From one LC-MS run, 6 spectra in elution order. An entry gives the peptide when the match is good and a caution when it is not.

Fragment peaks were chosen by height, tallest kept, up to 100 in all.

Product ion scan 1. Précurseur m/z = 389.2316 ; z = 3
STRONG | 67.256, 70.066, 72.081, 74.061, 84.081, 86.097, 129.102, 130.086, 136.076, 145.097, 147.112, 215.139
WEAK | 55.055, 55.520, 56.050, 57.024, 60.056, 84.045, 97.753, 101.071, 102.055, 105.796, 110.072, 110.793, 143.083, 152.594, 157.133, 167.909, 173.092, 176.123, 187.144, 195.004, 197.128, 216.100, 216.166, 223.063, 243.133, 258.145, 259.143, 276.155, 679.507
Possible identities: no confident match

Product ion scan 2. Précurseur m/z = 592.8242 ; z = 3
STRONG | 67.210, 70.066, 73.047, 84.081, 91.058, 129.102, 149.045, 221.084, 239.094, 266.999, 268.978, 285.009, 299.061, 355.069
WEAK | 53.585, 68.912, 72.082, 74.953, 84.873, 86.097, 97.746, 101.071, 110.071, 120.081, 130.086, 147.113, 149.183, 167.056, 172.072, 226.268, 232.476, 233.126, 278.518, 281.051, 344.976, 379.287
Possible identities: unassigned

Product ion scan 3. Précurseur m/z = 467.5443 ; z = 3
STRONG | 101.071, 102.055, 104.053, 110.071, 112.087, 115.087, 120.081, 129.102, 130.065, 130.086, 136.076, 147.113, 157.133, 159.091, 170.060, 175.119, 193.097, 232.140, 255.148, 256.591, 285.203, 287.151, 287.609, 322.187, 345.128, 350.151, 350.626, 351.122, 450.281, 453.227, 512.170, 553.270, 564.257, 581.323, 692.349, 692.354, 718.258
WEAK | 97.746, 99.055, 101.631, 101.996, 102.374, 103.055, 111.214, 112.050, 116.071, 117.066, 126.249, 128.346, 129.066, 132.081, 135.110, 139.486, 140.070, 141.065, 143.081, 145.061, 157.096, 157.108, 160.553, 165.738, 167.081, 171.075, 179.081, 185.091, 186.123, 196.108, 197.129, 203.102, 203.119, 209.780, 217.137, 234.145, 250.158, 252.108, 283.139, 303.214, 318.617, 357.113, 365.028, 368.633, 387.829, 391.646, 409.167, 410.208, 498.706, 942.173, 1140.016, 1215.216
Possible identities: none found

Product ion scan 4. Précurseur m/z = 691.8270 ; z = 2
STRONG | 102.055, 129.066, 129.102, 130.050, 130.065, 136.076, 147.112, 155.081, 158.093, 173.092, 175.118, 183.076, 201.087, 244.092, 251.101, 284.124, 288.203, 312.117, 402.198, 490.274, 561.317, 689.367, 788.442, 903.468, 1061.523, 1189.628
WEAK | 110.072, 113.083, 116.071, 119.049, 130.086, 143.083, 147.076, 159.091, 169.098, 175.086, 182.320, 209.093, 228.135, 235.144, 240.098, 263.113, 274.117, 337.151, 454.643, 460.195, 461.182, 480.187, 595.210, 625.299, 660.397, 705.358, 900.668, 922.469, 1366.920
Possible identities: no confident match

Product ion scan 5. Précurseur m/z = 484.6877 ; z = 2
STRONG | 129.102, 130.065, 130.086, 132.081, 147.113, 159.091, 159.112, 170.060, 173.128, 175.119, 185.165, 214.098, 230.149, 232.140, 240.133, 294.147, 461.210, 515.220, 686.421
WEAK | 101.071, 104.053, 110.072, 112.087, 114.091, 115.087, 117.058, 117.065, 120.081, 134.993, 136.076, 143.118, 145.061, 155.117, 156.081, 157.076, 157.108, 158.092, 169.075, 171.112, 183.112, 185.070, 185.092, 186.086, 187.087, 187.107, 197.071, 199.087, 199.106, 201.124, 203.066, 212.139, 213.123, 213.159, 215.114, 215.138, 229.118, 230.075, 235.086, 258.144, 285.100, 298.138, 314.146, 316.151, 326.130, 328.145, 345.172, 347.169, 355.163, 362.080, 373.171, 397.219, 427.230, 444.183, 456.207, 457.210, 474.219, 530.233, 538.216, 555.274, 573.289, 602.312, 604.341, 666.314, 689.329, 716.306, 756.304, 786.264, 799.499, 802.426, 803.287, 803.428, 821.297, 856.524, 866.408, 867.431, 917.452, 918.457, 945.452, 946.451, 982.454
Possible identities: {"DWEEDM[+15.9949]K": "25%"}
Marked peaks: 104.053 [imm. M], 129.102 [y1-H2O], 130.086 [y1-NH3], 147.113 [y1], 159.091 [imm. W], 230.149 [y2-CH4SO], 294.147 [y2], 474.219 [y4-CH4SO], 538.216 [y4]

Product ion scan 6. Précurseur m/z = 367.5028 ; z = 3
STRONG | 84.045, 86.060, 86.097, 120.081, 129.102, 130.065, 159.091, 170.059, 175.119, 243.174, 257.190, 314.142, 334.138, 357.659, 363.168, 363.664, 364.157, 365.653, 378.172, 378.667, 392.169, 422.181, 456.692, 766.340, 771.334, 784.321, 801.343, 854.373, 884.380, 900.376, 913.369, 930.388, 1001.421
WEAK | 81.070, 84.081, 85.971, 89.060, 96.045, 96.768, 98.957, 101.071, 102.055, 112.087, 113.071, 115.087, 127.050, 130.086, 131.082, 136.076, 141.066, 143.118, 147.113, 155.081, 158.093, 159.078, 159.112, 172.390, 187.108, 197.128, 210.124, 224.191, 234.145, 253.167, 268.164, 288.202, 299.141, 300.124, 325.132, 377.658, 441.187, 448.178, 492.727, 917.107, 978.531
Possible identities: none found

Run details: The sample analysed here came from Priestia megaterium NBRC 15308 = ATCC 14581. Proteomic analysis of Priestia megaterium cells on a Q Exactive mass spectrometer. Recorded for this sample: strain: NBRC 15308 (ATCC 14581). The digestion used trypsin. Instrument used: Q Exactive.